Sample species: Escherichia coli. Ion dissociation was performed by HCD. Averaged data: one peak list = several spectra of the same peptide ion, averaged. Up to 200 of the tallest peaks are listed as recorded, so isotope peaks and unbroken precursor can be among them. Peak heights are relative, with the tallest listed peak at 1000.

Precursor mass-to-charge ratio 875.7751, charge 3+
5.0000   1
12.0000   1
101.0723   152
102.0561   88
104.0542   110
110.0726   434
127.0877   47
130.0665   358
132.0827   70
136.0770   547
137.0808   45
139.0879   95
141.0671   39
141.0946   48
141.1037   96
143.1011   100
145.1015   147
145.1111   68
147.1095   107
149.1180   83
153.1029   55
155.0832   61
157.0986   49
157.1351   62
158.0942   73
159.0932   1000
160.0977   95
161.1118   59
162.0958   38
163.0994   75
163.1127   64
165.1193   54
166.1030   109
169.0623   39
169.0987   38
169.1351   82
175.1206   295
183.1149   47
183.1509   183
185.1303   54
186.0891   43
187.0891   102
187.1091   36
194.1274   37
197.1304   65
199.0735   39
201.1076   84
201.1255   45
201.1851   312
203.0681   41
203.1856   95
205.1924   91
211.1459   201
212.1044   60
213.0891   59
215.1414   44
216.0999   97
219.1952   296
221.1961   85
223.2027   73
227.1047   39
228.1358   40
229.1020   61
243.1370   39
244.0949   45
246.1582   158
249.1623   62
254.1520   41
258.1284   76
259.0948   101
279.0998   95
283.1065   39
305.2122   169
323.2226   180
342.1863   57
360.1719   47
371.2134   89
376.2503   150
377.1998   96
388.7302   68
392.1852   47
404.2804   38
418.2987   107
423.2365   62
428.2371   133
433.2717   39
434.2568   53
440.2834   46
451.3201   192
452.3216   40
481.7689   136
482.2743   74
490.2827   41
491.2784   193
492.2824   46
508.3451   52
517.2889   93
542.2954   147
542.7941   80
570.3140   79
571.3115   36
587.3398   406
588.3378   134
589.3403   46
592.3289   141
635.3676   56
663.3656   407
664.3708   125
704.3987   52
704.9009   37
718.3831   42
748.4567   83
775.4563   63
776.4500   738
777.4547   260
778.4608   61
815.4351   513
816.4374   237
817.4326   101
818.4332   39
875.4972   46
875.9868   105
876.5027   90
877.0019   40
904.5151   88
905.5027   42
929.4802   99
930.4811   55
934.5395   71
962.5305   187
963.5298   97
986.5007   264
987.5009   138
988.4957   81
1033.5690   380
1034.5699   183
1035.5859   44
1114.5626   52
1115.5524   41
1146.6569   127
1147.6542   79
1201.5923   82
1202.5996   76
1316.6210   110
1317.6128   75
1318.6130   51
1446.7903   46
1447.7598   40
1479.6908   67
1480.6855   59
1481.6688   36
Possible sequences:
#1 [iTRAQ8plex]-ADTALWALYDSQGNPMPLMAR	near certain
Modified residues: an iTRAQ 8-plex tag on the N-terminus
Formula: C109[13C]7H181N30[15N]O34S2
Protein match: Uncharacterized protein YcbJ (ycbJ, P0AB03)
Position in protein: 26-46
Organism: Escherichia coli
Order not shown by the fragments: none
Peak labels: imm(W) 159.09, b5 776.45, imm(Y) 136.08, y7 815.44, b4 663.37, y5 587.34, b7 1033.57, y1 175.12, y9 986.50, b5 M+1 777.45, y7 M+1 816.44, int(PL) 211.15, b2 491.28, b6 962.53, int(PL-CO) 183.15, b7 M+1 1034.57, cleaved tag 305.21, y2 246.16, imm(Q) 101.07, b1 376.25, b3 592.33, y9 M+1 987.50, y5 M+1 588.34, b8 1146.66, b4 M+1 664.37, imm(M) 104.05, y12 1316.62, y7 M+2 817.43, y8 929.48, b6 M+1 963.53, int(SQ) 216.10, y3 377.20, int(YD) 279.10, imm(W) M+1 160.10, int(ALW) 371.21, int(PM-CO) 201.11, a5 748.46, y11 1201.59, y9 M+2 988.50, b8 M+1 1147.65, y5-NH3 570.31, int(WA) 258.13, y11 M+1 1202.60, y12 M+1 1317.61, y1-NH3 158.09, a6 934.54, y13 1479.69, int(AL-CO) 157.14, b5 M+2 778.46, int(PM) 229.10, int(NP) 212.10, y13 M+1 1480.69, int(MPL) 342.19, a4 635.37, y8 M+1 930.48, int(AL) 185.13, y10 1114.56, y12 M+2 1318.61, y3-NH3 360.17, int(LYD) 392.19, b2 M+1 492.28, y5 M+2 589.34, imm(Y) M+1 137.08, b7 M+2 1035.59, int(QG) 186.09, y6 718.38, int(DS) 203.07, y4 490.28, y10 M+1 1115.55, y7 M+3 818.43, y13 M+2 1481.67, y5-NH3 M+1 571.31